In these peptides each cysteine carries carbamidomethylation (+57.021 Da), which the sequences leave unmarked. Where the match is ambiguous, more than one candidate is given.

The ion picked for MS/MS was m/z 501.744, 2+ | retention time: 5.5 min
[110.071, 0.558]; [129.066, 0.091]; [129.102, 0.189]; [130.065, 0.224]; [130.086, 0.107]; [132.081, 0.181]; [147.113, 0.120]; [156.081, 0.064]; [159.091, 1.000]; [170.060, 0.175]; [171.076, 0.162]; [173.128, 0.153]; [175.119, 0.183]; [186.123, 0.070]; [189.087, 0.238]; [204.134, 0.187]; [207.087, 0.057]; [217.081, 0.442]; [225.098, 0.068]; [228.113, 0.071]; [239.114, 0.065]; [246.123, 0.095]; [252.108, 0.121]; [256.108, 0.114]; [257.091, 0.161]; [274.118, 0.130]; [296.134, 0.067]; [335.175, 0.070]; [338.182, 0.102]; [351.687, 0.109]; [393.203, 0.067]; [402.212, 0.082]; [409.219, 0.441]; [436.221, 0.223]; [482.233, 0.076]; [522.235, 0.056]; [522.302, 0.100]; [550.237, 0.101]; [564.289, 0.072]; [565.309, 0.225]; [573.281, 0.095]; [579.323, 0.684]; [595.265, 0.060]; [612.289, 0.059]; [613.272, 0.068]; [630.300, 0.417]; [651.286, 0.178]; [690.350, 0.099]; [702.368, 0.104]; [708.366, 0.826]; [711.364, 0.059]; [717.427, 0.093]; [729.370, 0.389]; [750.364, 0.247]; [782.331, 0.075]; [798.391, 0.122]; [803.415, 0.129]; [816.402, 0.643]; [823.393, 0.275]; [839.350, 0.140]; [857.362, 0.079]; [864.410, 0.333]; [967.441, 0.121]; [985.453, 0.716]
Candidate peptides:
- WSVGHTMGK - 99%
Monoisotopic mass: 1001.4753 Da
Matched intensity: 37%
Bonds covered: 8 of 8
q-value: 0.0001
Peak assignments:
159.091,imm(W)
816.402,y8
110.071,imm(H)
630.300,y6
729.370,y7
436.221,y4
129.102,y1-H2O
204.134,y2
274.118,b2
798.391,y8-H2O
147.113,y1
256.108,b2-H2O
130.086,y1-NH3
246.123,a2
573.281,y5
186.123,y2-H2O
335.175,y3
613.272,y6-NH3
296.134,int GHT
711.364,y7-H2O
612.289,y6-H2O

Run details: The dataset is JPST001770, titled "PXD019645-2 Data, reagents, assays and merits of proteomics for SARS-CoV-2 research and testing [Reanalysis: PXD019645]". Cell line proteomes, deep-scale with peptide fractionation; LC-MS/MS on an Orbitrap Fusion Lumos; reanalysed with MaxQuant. Protease used: trypsin. Acquired on Orbitrap Fusion Lumos.